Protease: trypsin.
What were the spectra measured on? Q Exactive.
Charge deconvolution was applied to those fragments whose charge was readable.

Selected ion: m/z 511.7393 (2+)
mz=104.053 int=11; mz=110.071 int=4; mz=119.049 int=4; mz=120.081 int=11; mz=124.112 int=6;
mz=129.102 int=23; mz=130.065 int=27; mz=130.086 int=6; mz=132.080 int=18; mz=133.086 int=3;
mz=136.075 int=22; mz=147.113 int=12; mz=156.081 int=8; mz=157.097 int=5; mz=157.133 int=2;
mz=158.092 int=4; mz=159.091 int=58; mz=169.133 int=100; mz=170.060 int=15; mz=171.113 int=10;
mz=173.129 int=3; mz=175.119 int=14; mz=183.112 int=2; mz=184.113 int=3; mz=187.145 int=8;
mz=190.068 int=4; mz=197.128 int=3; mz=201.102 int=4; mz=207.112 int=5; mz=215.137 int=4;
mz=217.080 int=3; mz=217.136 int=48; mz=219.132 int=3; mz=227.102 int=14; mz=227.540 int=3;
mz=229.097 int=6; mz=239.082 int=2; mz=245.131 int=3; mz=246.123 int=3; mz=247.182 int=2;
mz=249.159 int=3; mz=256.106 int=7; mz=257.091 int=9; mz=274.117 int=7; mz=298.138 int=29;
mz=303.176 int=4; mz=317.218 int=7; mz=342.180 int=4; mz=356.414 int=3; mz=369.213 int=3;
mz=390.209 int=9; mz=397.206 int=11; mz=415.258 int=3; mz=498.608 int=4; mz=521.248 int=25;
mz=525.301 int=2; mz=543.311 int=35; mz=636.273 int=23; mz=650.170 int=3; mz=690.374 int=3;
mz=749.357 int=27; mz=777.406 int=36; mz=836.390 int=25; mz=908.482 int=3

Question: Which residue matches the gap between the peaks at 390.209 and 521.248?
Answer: A residue mass of 131.040, that of methionine (M), matches the observed gap of 131.039.

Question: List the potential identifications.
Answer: WSIDMSGAR (0.99)

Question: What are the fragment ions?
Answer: 104.053 immonium M; 158.092 y1-17; 159.091 immonium W; 175.119 y1; 246.123 a2; 256.106 b2-18; 274.117 b2; 303.176 y3; 390.209 y4; 521.248 y5; 636.273 y6; 749.357 y7; 836.390 y8

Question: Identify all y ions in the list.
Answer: y1, y3, y4, y5, y6, y7 and y8.

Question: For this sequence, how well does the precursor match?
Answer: m/z calculated: 511.7398. Resulting error: -1.0 ppm.

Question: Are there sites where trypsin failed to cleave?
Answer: None.